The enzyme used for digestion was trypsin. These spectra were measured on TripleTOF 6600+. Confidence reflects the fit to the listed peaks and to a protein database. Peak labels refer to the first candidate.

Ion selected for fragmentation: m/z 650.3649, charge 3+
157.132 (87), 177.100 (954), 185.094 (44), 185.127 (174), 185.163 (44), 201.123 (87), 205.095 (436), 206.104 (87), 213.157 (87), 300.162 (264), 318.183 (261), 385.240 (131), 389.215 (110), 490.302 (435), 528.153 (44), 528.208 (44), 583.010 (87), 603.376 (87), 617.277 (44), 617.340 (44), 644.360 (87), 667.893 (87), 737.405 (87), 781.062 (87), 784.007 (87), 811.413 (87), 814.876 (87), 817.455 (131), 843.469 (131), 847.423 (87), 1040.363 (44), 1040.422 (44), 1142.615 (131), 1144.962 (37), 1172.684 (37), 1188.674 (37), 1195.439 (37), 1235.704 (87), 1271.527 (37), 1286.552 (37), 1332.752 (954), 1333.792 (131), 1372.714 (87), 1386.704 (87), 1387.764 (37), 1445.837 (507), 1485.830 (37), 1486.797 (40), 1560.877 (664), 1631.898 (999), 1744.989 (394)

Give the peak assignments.
* 490.30 = y4
* 603.38 = y5 +L
* 1235.70 = y10
* 1332.75 = y11 +P
* 1445.84 = y12 +L
* 1560.88 = y13 +D
* 1631.90 = y14 +A
* 1744.99 = y15 +L
* 205.10 = b2 +GF
* 318.18 = b3 +L
* 389.22 = b4 +A
* 617.34 = b6 +DL
* 811.41 = b8-H2O
* 177.10 = a2
* 644.36 = p-H2O³⁺
* 157.13 = int LA-CO
* 185.13 = int LA

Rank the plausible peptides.
GFLADLPDFEKLLPFVK (confidence 99%)

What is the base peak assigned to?
m/z 1631.898 is assigned as y14, that is, the last 14 residues (ADLPDFEKLLPFVK), charge 1+.

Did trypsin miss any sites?
Uncut after K11; total 1.

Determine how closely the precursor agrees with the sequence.
Since the calculated m/z is 650.3643, the error works out to +1.0 ppm.

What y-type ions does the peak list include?
y4, y5, y10, y11, y12, y13, y14 and y15.